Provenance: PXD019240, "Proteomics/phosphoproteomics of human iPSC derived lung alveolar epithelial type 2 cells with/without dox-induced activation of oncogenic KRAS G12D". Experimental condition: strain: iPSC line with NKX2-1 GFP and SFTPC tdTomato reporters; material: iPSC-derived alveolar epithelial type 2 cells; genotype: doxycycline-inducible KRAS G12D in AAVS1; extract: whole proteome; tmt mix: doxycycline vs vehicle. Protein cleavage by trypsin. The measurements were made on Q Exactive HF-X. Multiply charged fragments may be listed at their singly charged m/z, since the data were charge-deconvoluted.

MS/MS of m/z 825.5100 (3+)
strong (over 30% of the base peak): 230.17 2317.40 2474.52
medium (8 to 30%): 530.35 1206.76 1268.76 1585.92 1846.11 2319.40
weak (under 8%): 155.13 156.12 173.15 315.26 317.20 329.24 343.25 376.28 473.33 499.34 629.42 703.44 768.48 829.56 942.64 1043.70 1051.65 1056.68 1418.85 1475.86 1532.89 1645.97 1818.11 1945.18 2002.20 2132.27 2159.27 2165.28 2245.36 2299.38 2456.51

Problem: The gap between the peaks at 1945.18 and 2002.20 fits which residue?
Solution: Gap: 57.02 | Match: glycine (G) | Residue mass: 57.02

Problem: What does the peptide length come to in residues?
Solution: The peptide has 15 residues.

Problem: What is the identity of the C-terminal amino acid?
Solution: K, lysine.

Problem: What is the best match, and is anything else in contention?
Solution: [TMT6plex]-IK[TMT6plex]ELGGPDYGK[TMT6plex]VGPK[TMT6plex], high, 99%

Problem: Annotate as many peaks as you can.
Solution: [(230.17, "cleaved tag"), (315.26, "a1"), (343.25, "b1"), (376.28, "y1"), (473.33, "y2"), (530.35, "y3"), (629.42, "y4"), (829.56, "b3"), (942.64, "b4"), (1043.70, "y6"), (1056.68, "b6"), (1206.76, "y7"), (1268.76, "b8"), (1418.85, "y9"), (1475.86, "y10"), (1532.89, "y11"), (1645.97, "y12"), (1818.11, "a11"), (1846.11, "b11"), (1945.18, "b12"), (2002.20, "b13"), (2132.27, "y14"), (2474.52, "precursor")]

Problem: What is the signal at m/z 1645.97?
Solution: m/z 1645.97 is identified as y12, representing the last 12 residues (LGGPDYGKVGPK), charge 1+.